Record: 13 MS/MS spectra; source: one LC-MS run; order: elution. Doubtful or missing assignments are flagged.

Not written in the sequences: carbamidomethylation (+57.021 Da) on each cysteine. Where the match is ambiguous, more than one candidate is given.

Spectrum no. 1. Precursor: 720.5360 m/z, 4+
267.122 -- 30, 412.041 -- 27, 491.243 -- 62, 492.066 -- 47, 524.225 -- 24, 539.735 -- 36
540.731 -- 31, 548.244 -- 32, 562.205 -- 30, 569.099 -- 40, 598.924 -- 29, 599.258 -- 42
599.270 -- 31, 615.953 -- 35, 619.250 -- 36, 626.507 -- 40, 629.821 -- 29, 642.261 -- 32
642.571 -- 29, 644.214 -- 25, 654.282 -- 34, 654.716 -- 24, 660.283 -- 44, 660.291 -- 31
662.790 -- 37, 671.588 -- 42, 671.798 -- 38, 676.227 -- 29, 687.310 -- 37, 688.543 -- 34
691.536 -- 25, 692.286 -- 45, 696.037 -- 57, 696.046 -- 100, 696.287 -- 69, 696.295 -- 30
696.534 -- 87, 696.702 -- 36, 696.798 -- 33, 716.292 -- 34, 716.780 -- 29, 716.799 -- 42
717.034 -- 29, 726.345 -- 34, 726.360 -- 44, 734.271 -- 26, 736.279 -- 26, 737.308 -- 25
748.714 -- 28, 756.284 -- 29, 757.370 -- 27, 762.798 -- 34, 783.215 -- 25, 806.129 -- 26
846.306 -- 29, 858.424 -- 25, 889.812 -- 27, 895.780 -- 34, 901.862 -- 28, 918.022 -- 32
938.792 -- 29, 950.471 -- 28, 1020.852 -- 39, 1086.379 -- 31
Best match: KSDGACDS(+79.97)PSSDKENS(+79.97)SQIAQDHQK (prob. 30%); alternatively KSDGACDS(+79.97)PSSDKENSS(+79.97)QIAQDHQK (prob. 25%); alternatively KSDGACDS(+79.97)PSS(+79.97)DKENSSQIAQDHQK (prob. 15%); alternatively KSDGACDS(+79.97)PS(+79.97)SDKENSSQIAQDHQK (prob. 15%)
Identified fragments for the leading candidate:
* 598.924 = y15(3+)
* 599.258 = y15(3+) iso1
* 619.250 = b6
* 644.214 = b12(2+)
* 660.291 = y17(3+)
* 696.037 = parent-H3PO4(4+)
* 696.287 = parent-H3PO4(4+) iso1
* 696.534 = parent-H3PO4(4+) iso2
* 716.292 = parent-NH3(4+)
* 726.360 = y6
* 734.271 = b7
* 950.471 = y8-NH3
* 1020.852 = b18(2+)

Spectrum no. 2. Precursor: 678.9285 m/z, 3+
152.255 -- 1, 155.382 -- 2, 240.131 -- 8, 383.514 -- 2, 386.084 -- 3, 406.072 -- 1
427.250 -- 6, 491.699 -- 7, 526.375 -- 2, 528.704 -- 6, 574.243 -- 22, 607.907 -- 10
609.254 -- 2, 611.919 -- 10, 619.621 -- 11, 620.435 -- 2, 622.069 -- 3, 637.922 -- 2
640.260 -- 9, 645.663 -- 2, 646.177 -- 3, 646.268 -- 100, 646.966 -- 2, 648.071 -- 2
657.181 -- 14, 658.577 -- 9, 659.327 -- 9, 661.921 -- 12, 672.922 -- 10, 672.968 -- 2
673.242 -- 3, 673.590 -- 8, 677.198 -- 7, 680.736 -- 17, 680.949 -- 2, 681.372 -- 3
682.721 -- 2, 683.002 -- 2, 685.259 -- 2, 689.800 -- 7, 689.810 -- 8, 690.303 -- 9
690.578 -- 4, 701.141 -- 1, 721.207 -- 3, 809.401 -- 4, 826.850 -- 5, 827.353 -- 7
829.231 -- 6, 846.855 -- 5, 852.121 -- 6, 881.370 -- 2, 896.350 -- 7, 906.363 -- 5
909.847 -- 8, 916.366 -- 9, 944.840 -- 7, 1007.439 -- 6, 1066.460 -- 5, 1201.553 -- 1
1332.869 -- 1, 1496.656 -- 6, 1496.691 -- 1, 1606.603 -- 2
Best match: S(+79.97)ESGTDLREHS(+79.97)PSESEK (prob. 15%); alternatively SES(+79.97)GTDLREHS(+79.97)PSESEK (prob. 10%); alternatively SESGTDLREHS(+79.97)PSES(+79.97)EK (prob. 5%)
Identified fragments for the leading candidate:
* 646.268 = parent-H3PO4(3+)
* 657.181 = b6
* 672.922 = parent-H2O(3+)
* 673.242 = parent-NH3(3+)
* 689.800 = y11(2+)
* 690.303 = y11(2+) iso1
* 944.840 = b16(2+)
* 1496.691 = y13-H3PO4

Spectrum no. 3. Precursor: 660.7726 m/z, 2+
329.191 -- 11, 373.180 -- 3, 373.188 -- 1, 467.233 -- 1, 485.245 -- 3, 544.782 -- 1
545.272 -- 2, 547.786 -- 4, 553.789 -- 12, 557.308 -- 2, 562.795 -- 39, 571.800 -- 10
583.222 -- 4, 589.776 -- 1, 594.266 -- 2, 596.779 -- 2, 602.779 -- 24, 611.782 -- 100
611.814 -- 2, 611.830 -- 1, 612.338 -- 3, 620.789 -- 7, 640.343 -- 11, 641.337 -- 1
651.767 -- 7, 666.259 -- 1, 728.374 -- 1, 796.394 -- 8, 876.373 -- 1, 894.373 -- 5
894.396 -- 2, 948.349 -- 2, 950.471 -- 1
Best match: RTDALT(+79.97)SS(+79.97)PGR (prob. 75%); alternatively RTDALT(+79.97)S(+79.97)SPGR (prob. 15%)
From protein: DNA replication licensing factor MCM2 (MCM2, P49736)
Identified fragments for the leading candidate:
* 329.191 = y3
* 373.180 = b3
* 485.245 = y5-H3PO4
* 557.308 = b5
* 583.222 = y5
* 611.782 = parent-H3PO4(2+)
* 640.343 = b6-H3PO4
* 651.767 = parent-H2O(2+)
* 666.259 = y6-H3PO4
* 894.373 = b8-H3PO4
* 948.349 = y8

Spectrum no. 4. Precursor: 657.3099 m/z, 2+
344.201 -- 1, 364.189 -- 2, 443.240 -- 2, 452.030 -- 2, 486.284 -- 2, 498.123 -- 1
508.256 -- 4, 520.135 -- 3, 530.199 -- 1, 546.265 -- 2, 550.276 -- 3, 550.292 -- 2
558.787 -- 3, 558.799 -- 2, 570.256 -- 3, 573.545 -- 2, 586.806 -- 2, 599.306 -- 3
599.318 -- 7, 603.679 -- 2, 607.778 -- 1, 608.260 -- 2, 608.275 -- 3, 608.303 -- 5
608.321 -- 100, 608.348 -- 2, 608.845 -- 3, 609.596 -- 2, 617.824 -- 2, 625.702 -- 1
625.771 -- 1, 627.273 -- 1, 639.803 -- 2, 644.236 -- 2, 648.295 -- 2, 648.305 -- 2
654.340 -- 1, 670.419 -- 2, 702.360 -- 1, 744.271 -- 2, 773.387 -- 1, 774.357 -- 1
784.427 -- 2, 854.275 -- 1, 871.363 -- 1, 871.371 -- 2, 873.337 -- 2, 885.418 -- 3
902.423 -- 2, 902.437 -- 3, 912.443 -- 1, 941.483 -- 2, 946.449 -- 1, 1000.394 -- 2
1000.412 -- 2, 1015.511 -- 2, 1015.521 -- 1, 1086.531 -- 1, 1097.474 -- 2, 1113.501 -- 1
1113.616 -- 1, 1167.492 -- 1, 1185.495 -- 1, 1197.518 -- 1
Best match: VTLEARNS(+79.97)SEK (prob. 60%); alternatively VTLEARNSS(+79.97)EK (prob. 40%)
From protein: Coilin (COIL, P38432)
Identified fragments for the leading candidate:
* 498.123 = int(NS(+79.97)SE)
* 508.256 = y9-H3PO4(2+)
* 558.787 = y10-H3PO4(2+)
* 607.778 = y10(2+)
* 608.321 = parent-H3PO4(2+)
* 644.236 = y5
* 648.305 = parent-H2O(2+)
* 702.360 = y6-H3PO4
* 773.387 = y7-H3PO4
* 784.427 = b7
* 871.371 = y7
* 902.437 = y8-H3PO4
* 1000.412 = y8
* 1015.521 = y9-H3PO4
* 1113.501 = y9
* 1167.492 = b10
* 1197.518 = y10-NH3

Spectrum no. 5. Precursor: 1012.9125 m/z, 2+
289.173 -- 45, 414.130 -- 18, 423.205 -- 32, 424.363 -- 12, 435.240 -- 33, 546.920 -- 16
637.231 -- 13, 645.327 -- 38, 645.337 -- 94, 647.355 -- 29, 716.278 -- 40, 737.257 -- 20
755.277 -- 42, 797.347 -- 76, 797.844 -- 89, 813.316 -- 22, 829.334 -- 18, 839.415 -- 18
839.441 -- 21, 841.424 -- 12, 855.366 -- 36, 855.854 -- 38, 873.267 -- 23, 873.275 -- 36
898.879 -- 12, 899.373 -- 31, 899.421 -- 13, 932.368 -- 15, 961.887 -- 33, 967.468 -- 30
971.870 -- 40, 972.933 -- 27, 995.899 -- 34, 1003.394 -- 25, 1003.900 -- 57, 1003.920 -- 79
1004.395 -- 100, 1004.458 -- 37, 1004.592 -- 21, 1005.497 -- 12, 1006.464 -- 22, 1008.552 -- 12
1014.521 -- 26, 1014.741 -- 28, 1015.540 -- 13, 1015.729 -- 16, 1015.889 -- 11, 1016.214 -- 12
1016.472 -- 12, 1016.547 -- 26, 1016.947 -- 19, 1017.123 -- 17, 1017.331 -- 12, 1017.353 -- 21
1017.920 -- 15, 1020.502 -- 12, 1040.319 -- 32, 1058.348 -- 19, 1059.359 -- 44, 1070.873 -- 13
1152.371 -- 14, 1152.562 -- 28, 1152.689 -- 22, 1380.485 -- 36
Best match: NDSDPTY(+79.97)GQQGHPNTWK (prob. 90%)
Backbone bonds with an ion: 5 of 16 | From protein: Lipoma-preferred partner (LPP, Q93052)
Identified fragments:
* 414.130 = b4-H2O
* 645.337 = y5
* 755.277 = int(PTY(+79.97)GQQ)
* 797.347 = y13(2+)
* 797.844 = y13(2+) iso1
* 839.415 = y7
* 873.267 = b7
* 967.468 = y8
* 1003.900 = parent-H2O(2+)
* 1004.395 = parent-NH3(2+)
* 1058.348 = b9
* 1152.562 = y10
* 1380.485 = b12

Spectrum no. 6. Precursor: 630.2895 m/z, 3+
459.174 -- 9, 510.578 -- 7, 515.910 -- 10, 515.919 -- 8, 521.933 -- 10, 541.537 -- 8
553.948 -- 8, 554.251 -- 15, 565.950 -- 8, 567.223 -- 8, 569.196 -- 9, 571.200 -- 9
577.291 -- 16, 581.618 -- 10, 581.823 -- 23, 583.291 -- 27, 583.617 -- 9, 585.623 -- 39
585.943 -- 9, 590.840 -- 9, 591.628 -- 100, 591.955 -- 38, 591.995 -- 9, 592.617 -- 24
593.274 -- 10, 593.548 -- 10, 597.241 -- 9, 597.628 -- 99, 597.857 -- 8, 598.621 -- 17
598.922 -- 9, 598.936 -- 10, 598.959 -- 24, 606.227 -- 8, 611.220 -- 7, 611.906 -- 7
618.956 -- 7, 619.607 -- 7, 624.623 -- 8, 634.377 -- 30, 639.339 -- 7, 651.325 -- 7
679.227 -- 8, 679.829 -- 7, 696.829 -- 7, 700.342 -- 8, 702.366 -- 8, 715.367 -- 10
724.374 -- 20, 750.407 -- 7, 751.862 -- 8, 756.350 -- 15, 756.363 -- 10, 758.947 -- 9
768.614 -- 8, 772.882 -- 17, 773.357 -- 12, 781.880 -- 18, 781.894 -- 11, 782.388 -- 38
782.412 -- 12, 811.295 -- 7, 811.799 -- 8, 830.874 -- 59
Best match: DLDTS(+79.97)DRKEDVLSTSK (prob. 65%); alternatively DLDT(+79.97)SDRKEDVLSTSK (prob. 20%)
From protein: RecQ-like DNA helicase BLM (BLM, P54132)
Identified fragments for the leading candidate:
* 515.910 = y13(3+)
* 554.251 = y14(3+)
* 581.823 = y10(2+)
* 597.628 = parent-H3PO4(3+)
* 634.377 = y6
* 639.339 = y11(2+)
* 724.374 = y13-H3PO4(2+)
* 773.357 = y13(2+)
* 781.880 = y14-H3PO4(2+)
* 830.874 = y14(2+)

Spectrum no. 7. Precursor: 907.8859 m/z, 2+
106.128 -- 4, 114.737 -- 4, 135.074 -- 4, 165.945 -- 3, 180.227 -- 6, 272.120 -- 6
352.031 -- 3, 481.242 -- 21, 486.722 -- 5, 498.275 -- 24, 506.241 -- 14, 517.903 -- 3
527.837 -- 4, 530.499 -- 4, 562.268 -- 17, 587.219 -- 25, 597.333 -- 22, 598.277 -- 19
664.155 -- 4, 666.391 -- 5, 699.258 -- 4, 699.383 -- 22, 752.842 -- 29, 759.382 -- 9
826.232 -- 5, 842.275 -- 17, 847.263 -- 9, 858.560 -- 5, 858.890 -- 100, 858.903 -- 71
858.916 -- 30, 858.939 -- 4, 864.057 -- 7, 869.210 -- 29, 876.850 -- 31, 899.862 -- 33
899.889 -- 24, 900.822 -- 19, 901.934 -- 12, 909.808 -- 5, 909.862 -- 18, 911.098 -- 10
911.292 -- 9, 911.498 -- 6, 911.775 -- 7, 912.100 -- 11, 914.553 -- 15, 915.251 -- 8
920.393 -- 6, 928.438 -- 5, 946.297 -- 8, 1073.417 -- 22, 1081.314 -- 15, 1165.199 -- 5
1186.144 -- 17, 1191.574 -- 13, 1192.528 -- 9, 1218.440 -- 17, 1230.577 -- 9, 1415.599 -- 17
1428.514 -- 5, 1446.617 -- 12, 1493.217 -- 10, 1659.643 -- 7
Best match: RFSDS(+79.97)EGEETVPEPR (prob. 45%); alternatively RFSDSEGEET(+79.97)VPEPR (prob. 15%)
Identified fragments for the leading candidate:
* 481.242 = y4-NH3
* 498.275 = y4
* 506.241 = b4
* 597.333 = y5
* 699.258 = b12-NH3(2+)
* 842.275 = b7-NH3
* 858.890 = parent-H3PO4(2+)
* 1218.440 = b10

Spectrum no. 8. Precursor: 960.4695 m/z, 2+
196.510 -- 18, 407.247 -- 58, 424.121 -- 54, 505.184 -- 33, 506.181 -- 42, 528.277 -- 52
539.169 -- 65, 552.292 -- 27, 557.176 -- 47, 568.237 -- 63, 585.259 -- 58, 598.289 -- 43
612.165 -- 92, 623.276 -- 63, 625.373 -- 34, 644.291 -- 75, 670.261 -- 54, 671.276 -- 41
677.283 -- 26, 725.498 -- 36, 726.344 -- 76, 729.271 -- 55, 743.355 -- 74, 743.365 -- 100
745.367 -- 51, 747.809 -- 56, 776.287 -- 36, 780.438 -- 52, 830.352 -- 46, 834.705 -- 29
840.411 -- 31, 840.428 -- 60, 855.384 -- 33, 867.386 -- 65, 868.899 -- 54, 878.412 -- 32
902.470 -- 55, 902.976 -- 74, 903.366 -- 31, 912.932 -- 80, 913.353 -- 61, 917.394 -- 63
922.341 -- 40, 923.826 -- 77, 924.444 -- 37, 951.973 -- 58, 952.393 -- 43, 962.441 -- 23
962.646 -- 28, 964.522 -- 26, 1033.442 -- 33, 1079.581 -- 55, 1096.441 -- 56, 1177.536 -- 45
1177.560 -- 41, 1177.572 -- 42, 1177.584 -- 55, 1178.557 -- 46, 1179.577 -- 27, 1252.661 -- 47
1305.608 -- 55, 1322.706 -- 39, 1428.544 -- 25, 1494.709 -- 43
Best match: LAGGQTSQPTTPLTS(+79.97)PQR (prob. 80%); alternatively LAGGQTSQPTTPLT(+79.97)SPQR (prob. 10%)
From protein: Ubiquitin conjugation factor E4 B (UBE4B, O95155)
Identified fragments for the leading candidate:
* 528.277 = b6
* 598.289 = b7-NH3
* 726.344 = b8-NH3
* 743.365 = b8
* 780.438 = y7-H3PO4
* 840.428 = b9
* 878.412 = y7
* 924.444 = b10-NH3
* 962.441 = y8-NH3
* 1079.581 = y10-H3PO4
* 1177.560 = y10
* 1178.557 = y10 iso1
* 1252.661 = b13
* 1305.608 = y11

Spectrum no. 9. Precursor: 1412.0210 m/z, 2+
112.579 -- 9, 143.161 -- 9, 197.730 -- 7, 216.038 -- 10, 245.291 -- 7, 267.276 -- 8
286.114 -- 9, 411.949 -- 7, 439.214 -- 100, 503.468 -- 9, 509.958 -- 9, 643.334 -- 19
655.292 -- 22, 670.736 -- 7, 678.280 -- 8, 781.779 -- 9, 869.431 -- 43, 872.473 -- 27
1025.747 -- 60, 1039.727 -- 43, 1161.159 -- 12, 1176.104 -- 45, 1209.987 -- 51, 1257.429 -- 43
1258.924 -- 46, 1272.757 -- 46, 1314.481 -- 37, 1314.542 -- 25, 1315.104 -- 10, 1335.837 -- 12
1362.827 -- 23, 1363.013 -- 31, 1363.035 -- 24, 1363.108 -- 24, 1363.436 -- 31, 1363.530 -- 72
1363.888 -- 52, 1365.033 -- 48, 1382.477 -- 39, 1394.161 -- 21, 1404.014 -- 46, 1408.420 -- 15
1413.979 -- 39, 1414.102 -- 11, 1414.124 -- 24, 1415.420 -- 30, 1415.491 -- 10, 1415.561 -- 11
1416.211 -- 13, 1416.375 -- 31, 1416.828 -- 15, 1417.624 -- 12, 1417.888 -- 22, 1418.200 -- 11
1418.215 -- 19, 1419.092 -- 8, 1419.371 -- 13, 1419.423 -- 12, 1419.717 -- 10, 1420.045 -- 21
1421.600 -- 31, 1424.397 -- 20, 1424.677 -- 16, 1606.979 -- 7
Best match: GLMAGGRPEGQY(+79.97)S(+79.97)EDEDTDTDEYK (prob. 35%); alternatively GLMAGGRPEGQY(+79.97)SEDEDT(+79.97)DTDEYK (prob. 15%); alternatively GLMAGGRPEGQYS(+79.97)EDEDT(+79.97)DTDEYK (prob. 10%)
Identified fragments for the leading candidate:
* 439.214 = y3
* 643.334 = b7
* 655.292 = y5
* 869.431 = b9
* 1257.429 = b22(2+)
* 1363.035 = parent-H3PO4(2+)
* 1363.530 = parent-H3PO4(2+) iso1

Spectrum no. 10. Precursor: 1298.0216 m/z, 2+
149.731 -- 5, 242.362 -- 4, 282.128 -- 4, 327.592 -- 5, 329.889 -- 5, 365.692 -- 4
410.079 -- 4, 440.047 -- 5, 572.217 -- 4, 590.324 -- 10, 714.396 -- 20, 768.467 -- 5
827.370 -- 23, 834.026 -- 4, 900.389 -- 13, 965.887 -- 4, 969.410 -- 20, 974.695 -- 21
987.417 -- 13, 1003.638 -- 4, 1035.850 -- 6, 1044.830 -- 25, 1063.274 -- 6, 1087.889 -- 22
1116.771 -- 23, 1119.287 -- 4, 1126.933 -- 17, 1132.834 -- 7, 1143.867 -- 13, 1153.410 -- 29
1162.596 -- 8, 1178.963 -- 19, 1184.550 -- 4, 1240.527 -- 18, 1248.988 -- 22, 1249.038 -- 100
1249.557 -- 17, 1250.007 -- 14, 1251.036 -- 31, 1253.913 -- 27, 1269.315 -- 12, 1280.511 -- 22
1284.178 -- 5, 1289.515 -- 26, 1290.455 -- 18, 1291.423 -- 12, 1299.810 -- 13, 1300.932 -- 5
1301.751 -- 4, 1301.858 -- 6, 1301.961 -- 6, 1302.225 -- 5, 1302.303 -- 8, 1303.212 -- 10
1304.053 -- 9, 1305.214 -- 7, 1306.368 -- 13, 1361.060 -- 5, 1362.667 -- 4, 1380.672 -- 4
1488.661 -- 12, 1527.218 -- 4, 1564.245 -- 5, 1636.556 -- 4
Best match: none found

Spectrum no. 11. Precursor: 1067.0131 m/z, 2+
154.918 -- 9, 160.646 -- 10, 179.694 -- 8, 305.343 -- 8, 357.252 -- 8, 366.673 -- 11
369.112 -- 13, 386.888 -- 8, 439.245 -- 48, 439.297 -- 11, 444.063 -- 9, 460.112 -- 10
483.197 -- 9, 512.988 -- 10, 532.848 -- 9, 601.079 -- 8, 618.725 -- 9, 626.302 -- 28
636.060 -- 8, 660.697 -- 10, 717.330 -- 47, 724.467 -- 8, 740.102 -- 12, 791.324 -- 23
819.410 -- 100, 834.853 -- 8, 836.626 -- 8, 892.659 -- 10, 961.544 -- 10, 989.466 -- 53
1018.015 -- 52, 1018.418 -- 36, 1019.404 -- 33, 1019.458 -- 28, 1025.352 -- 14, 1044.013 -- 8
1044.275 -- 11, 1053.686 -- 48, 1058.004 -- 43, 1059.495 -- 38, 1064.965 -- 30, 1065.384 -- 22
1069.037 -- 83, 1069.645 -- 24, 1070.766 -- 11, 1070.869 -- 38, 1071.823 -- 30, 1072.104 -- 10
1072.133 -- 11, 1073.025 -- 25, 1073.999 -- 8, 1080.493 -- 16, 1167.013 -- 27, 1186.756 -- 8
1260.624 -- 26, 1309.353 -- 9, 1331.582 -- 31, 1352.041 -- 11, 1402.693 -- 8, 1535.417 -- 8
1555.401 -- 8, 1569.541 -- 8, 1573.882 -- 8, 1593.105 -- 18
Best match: RPGQAPPDQEALQVVY(+79.97)ER (prob. 60%)
Identified fragments:
* 439.245 = b4
* 819.410 = b8
* 1018.015 = parent-H3PO4(2+)
* 1058.004 = parent-H2O(2+)
* 1059.495 = b10-NH3
* 1260.624 = b12

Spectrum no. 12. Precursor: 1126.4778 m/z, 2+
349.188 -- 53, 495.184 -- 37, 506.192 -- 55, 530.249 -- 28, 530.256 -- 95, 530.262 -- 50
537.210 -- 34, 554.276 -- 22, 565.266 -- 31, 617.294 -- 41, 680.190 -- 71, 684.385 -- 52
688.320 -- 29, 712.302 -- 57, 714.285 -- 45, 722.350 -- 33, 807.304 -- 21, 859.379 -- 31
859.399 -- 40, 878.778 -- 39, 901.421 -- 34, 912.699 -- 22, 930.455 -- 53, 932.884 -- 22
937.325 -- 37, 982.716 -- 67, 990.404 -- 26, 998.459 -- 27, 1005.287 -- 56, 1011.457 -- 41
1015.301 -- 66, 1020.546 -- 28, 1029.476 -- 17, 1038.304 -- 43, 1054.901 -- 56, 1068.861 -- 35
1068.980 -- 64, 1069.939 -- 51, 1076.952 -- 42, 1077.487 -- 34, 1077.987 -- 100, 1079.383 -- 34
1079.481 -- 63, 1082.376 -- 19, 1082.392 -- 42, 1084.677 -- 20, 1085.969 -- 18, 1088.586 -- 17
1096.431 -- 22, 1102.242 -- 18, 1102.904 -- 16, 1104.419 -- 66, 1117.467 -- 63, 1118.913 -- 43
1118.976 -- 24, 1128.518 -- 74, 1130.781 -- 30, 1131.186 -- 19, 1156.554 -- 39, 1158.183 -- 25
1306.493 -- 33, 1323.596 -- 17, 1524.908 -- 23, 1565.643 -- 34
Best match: QWEAGSAGAAS(+79.97)PEELASPEER (prob. 70%); alternatively QWEAGS(+79.97)AGAASPEELASPEER (prob. 20%)
From protein: Kelch repeat and BTB domain-containing protein 11 (KBTBD11, O94819)
Identified fragments for the leading candidate:
* 530.256 = y4
* 617.294 = y5
* 688.320 = y6
* 712.302 = b7-H2O
* 930.455 = y8
* 1077.487 = parent-H3PO4(2+)
* 1079.383 = b11-NH3
* 1096.431 = b11
* 1117.467 = parent-H2O(2+)
* 1156.554 = y10

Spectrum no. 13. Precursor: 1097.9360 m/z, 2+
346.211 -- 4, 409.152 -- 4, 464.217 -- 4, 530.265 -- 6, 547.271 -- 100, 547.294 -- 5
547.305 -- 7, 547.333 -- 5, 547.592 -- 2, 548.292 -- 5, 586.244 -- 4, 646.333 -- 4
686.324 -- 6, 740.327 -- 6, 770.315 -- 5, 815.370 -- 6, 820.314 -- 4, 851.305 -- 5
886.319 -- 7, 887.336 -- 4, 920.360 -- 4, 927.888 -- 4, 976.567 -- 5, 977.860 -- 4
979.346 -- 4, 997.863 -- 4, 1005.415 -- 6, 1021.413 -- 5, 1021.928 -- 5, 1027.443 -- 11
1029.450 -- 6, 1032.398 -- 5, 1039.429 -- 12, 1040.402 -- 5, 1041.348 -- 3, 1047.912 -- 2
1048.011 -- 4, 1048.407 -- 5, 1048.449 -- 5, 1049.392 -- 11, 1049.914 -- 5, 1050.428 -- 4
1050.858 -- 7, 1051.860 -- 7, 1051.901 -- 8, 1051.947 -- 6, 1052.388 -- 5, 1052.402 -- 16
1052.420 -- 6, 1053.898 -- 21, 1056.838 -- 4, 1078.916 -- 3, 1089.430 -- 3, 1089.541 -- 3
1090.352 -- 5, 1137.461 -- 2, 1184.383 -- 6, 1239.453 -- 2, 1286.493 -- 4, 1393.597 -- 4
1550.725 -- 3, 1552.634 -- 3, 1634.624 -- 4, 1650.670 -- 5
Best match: MDIETNDTFS(+79.97)DEAVPESSK (prob. 55%)
Identified fragments:
* 547.271 = y5
* 646.333 = y6
* 920.360 = b8
* 1050.428 = b9-NH3
* 1089.430 = parent-NH3(2+)
* 1393.597 = y13-H3PO4

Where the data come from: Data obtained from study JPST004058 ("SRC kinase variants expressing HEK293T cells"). The sample was prepared from Homo sapiens. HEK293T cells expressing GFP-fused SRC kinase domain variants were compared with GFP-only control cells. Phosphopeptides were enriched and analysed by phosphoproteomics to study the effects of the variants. Sample details: strain: HEK293T; material: cell lysate; extract: TiO2 phosphopeptide enrichment. Proteolytic enzyme: trypsin.